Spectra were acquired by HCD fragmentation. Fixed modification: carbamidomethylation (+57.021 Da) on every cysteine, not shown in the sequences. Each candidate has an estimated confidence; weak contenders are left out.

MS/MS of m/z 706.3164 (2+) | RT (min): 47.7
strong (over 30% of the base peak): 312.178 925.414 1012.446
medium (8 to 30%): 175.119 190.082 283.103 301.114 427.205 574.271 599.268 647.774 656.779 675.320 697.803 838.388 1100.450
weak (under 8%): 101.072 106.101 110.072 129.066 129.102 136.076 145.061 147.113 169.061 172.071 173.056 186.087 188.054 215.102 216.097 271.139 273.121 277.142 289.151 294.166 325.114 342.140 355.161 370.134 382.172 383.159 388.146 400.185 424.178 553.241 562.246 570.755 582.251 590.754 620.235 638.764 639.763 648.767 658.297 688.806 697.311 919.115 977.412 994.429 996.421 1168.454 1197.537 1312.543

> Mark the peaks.
101.072: imm Q
110.072: imm H
136.076: imm Y
145.061: int. N[Deamidated]G-CO
173.056: int. N[Deamidated]G
175.119: y1
186.087: int. GQ
215.102: b2
216.097: int. QS
273.121: int. GQS
294.166: y2-H2O
301.114: int. N[Deamidated]GQ
312.178: y2
382.172: b4-H2O
383.159: b4-NH3
388.146: int. N[Deamidated]GQS
400.185: b4
427.205: y3
562.246: y9-NH3(2+)
570.755: y9(2+)
574.271: y4
590.754: y10-NH3(2+)
599.268: y10(2+)
647.774: y11-H2O(2+)
656.779: y11(2+)
658.297: y5-NH3
675.320: y5
697.311: precursor-H2O(2+)
697.803: precursor-NH3(2+)
838.388: y6
925.414: y7
994.429: y8-H2O
1012.446: y8
1100.450: b10
1312.543: y11

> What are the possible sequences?
VN[Deamidated]GQSSYTFDHR (99%)

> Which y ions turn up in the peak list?
y1, y2, y3, y4, y5, y6, y7, y8, y9, y10 and y11.

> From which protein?
Galectin-10 (CLC, Q05315), residues 104 to 115.

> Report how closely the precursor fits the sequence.
Referenced to the computed m/z of 706.3155, the error is +1.3 ppm.

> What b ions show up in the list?
b2, b4 and b10.